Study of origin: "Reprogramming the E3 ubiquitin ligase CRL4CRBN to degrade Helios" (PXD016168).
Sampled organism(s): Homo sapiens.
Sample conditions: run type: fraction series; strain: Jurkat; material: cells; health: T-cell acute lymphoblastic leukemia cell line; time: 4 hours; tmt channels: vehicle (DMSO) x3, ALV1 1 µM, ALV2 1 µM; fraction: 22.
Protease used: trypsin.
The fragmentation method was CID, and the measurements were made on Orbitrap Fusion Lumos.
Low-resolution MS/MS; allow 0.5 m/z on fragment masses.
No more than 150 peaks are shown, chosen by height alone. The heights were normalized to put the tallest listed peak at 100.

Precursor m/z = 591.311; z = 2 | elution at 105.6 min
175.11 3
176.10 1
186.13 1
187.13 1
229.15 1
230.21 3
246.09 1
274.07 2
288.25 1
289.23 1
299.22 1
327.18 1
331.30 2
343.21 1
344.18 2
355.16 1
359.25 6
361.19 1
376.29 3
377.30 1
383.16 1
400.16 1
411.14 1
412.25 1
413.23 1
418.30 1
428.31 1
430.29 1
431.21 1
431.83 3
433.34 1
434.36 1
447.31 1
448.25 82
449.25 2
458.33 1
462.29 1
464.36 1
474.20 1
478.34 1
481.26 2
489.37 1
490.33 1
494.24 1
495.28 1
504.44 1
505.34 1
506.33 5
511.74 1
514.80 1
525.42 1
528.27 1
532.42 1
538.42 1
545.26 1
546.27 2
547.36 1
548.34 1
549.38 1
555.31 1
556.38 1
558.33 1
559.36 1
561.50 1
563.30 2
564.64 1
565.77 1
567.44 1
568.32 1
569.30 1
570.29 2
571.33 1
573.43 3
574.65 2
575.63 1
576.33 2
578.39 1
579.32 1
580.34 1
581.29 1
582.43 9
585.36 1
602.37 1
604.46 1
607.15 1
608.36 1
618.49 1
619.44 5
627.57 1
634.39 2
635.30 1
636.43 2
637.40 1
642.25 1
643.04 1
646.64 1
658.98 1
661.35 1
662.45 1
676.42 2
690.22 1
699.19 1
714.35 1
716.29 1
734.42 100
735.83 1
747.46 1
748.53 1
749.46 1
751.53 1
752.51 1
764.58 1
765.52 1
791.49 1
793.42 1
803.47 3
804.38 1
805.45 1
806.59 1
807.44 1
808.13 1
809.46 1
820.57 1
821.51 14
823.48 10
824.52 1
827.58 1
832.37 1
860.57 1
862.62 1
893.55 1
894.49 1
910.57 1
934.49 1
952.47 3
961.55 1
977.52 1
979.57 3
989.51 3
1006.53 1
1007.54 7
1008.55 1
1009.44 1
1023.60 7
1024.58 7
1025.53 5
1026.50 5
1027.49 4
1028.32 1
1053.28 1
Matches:
1. [TMT6plex]-EFLDSWR [confident, 99%]
Modifications: a TMT 6/10/11-plex tag on the N-terminus
Chemical formula: C52[13C]4H81N12[15N]O15
Share of listed intensity explained: 67%
From protein: DNA ligase 4 (LIG4, P49917)
Organism: Homo sapiens
Fragment assignments: 175.11 (y_1), 331.30 (a_1), 344.18 (y_2-NH3), 359.25 (b_1), 448.25 (y_3), 449.25 (y_3 13C), 506.33 (b_2), 582.43 (p-H2O²⁺), 619.44 (b_3), 734.42 (b_4), 803.47 (b_5-H2O), 804.38 (b_5-H2O 13C), 821.51 (b_5), 823.48 (y_6), 824.52 (y_6 13C), 979.57 (a_6), 989.51 (b_6-H2O), 1007.54 (b_6), 1008.55 (b_6 13C)